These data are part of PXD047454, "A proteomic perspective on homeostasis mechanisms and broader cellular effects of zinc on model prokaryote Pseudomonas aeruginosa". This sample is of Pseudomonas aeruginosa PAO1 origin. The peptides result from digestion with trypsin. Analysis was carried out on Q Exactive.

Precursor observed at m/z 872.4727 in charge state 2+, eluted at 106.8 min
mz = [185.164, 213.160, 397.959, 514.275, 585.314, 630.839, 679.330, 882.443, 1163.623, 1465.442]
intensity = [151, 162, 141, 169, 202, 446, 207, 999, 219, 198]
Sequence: VLVDGPPALPAEAPANGR
Confidence: very likely, 90%
Modifications: none
Molecular formula: C77H126N22O24
Precursor error: -0.4 ppm
Backbone bonds with an ion: 6 of 17
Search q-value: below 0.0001
Measured neutral mass: 1742.931 Da
Residues whose order the peaks leave open: V1-L2, V3-G5, P7-L9, P10-E12, P14-R18
Labelled peaks: 514.275: y5, 585.314: y6 +A, 882.443: y9 +PAE, 1163.623: y12 +PAL, 630.839: y13++ +P, 213.160: b2 +VL, 185.164: a2